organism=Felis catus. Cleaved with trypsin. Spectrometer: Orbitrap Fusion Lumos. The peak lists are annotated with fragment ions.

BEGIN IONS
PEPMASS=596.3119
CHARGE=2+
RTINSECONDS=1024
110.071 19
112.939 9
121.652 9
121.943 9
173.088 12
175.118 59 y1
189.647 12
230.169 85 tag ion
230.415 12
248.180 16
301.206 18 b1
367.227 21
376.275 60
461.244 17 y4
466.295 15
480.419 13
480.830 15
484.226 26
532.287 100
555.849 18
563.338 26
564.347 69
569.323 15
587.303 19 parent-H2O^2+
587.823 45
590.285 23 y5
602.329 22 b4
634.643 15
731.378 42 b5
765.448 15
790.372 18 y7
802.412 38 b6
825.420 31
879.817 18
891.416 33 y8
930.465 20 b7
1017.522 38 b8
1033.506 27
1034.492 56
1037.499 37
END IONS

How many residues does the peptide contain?
Length: 9 residues.

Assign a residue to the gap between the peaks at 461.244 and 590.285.
The gap amounts to 129.041; the matching residue is glutamate (E) at residue mass 129.043.

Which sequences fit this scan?
[TMT6plex]-ATAEEAQSR
Certainty: very high

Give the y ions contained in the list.
y1, y4, y5, y7 and y8.

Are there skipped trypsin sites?
The peptide contains none.

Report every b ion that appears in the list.
b1, b4, b5, b6, b7 and b8.